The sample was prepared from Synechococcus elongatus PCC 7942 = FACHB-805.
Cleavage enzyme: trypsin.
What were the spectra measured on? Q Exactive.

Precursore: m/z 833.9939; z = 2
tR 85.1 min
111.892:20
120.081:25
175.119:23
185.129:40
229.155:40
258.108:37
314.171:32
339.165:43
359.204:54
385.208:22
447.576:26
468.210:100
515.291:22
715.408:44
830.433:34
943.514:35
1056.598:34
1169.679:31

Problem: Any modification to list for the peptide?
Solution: No.

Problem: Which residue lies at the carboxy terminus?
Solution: Arginine, i.e. R.

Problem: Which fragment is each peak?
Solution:
175.119 → y1 +R
359.204 → y3 +PS
515.291 → y5 +GV
715.408 → y7 +LS
830.433 → y8 +D
943.514 → y9 +L
1056.598 → y10 +L
1169.679 → y11 +L
185.129 → b2 +AL
314.171 → internal IEA

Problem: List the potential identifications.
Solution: ALIEALLLDLSGVPSR, 99%

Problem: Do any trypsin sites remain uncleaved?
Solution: No missed cleavages.

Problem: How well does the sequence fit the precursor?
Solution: The theoretical m/z is 833.9905, which gives an error of +4.0 ppm.

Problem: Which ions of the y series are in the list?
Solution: y1, y3, y5, y7, y8, y9, y10 and y11.